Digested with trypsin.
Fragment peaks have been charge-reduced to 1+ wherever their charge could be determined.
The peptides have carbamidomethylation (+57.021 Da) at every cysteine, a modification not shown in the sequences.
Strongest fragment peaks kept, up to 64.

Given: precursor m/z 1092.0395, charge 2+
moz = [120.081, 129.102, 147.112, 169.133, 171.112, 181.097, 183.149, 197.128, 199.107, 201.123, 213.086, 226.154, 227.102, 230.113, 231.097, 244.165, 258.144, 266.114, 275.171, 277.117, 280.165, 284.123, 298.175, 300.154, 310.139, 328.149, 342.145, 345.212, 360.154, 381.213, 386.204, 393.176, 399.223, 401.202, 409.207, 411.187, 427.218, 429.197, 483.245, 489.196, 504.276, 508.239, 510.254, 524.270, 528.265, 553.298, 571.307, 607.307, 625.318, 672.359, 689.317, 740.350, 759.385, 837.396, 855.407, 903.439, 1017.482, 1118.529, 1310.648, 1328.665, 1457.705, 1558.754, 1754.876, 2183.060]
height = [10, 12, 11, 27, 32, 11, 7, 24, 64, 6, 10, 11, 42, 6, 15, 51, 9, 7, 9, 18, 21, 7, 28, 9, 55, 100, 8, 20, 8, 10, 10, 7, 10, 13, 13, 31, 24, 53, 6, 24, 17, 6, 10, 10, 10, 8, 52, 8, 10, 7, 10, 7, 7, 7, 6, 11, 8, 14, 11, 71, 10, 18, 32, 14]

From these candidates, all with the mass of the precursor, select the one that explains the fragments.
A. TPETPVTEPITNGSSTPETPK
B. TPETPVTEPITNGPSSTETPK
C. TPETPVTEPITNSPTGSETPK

Which one? A, TPETPVTEPITNGSSTPETPK. Matched b and y ions by option: 18 for A, 15 for B and 15 for C.

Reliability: 99%
Peak identities:
129.102  y1-H2O
147.112  y1
169.133  int. PV-CO
171.112  a2
181.097  b2-H2O
197.128  int. PV
199.107  b2
201.123  int. VT
213.086  int. ET-H2O
226.154  y2-H2O
227.102  int. PE
231.097  int. ET
244.165  y2
280.165  int. TPV-H2O
298.175  int. TPV
300.154  a3
310.139  b3-H2O
328.149  b3
345.212  y3
386.204  int. ITNG
399.223  int. TPVT
401.202  a4
411.187  b4-H2O
427.218  int. ETPV
429.197  b4
508.239  b5-H2O
524.270  int. PETPV
553.298  y5-H2O
571.307  y5
607.307  b6-H2O
625.318  b6
672.359  y6
759.385  y7
837.396  b8-H2O
855.407  b8
903.439  y9
1017.482  y10
1118.529  y11
1310.648  y13-H2O
1328.665  y13
1457.705  y14
1558.754  y15
1754.876  y17
2183.060  precursor